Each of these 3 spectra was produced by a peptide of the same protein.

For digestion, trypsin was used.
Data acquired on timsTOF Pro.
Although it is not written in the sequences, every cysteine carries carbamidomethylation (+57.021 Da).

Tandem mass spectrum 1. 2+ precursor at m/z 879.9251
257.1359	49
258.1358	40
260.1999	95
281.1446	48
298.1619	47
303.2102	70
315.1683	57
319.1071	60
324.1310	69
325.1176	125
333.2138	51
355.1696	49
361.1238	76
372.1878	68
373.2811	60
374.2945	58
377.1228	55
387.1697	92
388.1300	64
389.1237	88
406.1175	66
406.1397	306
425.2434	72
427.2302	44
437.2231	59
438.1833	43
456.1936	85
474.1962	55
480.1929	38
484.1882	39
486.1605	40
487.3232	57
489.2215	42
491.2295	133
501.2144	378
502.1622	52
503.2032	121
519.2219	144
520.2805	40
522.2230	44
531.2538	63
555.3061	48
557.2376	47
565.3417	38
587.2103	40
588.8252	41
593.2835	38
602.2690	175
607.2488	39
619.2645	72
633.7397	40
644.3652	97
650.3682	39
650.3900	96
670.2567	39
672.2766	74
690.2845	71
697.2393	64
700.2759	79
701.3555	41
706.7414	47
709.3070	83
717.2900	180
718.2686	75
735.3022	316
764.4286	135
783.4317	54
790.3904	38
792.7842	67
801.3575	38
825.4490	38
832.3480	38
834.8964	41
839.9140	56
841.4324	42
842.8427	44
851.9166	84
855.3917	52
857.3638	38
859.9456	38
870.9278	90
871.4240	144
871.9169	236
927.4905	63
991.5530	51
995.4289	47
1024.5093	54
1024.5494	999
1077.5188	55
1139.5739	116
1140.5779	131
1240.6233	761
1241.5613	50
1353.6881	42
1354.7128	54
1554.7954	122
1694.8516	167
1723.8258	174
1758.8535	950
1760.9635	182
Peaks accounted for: y2 +LK = 260.20, y3 +L = 373.28, y4 +N = 487.32, y5 +Y = 650.39, y6 +N = 764.43, y7 +Y = 927.49, y8 +P = 1024.55, y9 +D = 1139.57, y10 +T = 1240.62, y11 +I = 1353.69, y13 +NS = 1554.80, b3 +GM[+15.9949]N = 319.11, b4 +S = 406.14, b5 +I = 519.22, b7 +TD = 735.30, b8 +P = 832.35, b9 +Y = 995.43, b4-H2O = 388.13, b5-H2O = 501.21, b6-H2O = 602.27, b7-H2O = 717.29, b7-NH3 = 718.27, a5 = 491.23, prec-H2O 2+ = 870.93, prec-NH3 2+ = 871.42, internal NSI = 315.17, y9 iso1 = 1140.58
Putative peptide: GM[+15.9949]NSITDPYNYNLLK
Estimated probability: 0.99
Alternatives: none in contention

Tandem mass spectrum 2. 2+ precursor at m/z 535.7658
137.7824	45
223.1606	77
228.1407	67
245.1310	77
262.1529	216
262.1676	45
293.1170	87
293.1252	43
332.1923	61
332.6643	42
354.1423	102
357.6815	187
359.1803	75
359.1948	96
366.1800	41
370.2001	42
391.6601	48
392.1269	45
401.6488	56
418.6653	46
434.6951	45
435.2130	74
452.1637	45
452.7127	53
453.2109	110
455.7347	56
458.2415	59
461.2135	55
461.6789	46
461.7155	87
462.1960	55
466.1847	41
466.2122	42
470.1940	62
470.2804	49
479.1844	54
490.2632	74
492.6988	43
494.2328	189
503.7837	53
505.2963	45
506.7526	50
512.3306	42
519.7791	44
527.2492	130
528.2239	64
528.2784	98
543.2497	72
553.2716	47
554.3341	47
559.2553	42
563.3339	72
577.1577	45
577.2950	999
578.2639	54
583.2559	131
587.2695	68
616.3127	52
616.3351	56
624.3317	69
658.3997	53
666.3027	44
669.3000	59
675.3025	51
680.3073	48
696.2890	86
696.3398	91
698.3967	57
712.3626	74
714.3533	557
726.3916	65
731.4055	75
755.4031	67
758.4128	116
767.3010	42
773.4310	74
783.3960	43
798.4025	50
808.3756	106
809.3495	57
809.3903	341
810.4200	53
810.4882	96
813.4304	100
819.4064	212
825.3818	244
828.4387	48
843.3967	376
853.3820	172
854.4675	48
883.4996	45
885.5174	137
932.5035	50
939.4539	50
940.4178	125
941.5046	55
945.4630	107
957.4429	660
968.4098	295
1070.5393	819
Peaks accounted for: y2 +SR = 262.15, y4 +LD = 490.26, y5 +S = 577.30, y6 +H = 714.35, y6 2+ = 357.68, y7 +E = 843.40, y8 +N = 957.44, b4 = 494.23, b7 +SLD = 809.39, y6-H2O = 696.34, y7-H2O = 825.38, y8-NH3 = 940.42, prec-NH3 2+ = 527.25, internal EHS = 354.14, internal HSLD = 453.21
Putative peptide: INEHSLDSR
Estimated probability: 0.99
Alternatives: none in contention

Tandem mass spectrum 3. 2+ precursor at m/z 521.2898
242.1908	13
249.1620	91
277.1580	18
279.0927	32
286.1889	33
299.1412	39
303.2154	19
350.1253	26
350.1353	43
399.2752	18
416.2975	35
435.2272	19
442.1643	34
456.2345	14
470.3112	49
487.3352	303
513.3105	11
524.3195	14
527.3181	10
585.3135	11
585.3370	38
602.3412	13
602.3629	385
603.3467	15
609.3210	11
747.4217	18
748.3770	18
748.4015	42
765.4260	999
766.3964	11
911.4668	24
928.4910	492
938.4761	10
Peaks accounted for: y2 +KR = 303.22, y3 +L = 416.30, y4 +A = 487.34, y5 +D = 602.36, y6 +Y = 765.43, y7 +Y = 928.49, b2 +IY = 277.16, y2-NH3 = 286.19, y3-NH3 = 399.28, y4-NH3 = 470.31, y5-NH3 = 585.34, y6-H2O = 747.42, y6-NH3 = 748.40, y7-NH3 = 911.47, y7-NH3 2+ = 456.23, a2 = 249.16, internal YDA = 350.14, internal YYD = 442.16
Putative peptide: IYYDALKR
Estimated probability: 0.99
Alternatives: none in contention

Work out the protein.
Rhoptry neck protein 4 (PBANKA_0932000, A0A509AKE3).

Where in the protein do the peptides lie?
GMNSITDPYNYNLLK (326-340), IYYDALKR (379-386), INEHSLDSR (389-397).

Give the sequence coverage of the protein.
Coverage: 32 of 786 residues, 4%.